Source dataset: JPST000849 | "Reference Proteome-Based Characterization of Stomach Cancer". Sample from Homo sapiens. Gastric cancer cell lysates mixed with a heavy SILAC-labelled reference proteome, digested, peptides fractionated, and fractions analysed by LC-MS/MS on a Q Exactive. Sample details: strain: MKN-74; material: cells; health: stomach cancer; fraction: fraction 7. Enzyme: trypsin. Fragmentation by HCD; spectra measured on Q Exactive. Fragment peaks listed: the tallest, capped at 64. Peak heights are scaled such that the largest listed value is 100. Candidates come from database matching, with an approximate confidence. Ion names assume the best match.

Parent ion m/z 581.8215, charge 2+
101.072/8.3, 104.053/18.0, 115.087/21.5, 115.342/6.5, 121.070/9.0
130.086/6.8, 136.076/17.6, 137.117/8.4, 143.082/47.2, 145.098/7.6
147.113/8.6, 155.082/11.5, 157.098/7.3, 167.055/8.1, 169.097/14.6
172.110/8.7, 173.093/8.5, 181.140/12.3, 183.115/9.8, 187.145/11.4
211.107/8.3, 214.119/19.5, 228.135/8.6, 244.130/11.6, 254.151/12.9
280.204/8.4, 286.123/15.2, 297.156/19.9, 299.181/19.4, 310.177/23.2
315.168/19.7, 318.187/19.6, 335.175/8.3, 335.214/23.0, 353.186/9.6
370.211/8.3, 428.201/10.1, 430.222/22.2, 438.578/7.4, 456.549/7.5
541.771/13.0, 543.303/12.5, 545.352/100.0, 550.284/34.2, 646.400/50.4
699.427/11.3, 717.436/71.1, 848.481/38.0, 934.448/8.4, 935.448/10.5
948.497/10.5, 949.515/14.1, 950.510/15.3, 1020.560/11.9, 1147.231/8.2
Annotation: 181.140: y1, 335.214: y3, 545.352: y5, 646.400: y6, 717.436: y7, 848.481: y8, 949.515: y9, 1020.560: y10, 143.082: b2, 214.119: b3, 315.168: b4, 318.187: y3-NH3, 699.427: y7-H2O, 297.156: b4-H2O, 428.201: b5-H2O, 115.087: a2, 145.098: AT-CO internal, 155.082: PG internal, 173.093: AT internal, 244.130: AAT internal, 104.053: imm M, 950.510: y9+i
Peptide call: AAATMATPLPGR[+6.0201] [almost certain, 99%]
Monoisotopic mass: 1161.6272 Da
Explained intensity: 60%
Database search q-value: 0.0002
From protein: Lamin-B2 (LMNB2, Q03252)
Position in protein: 17-28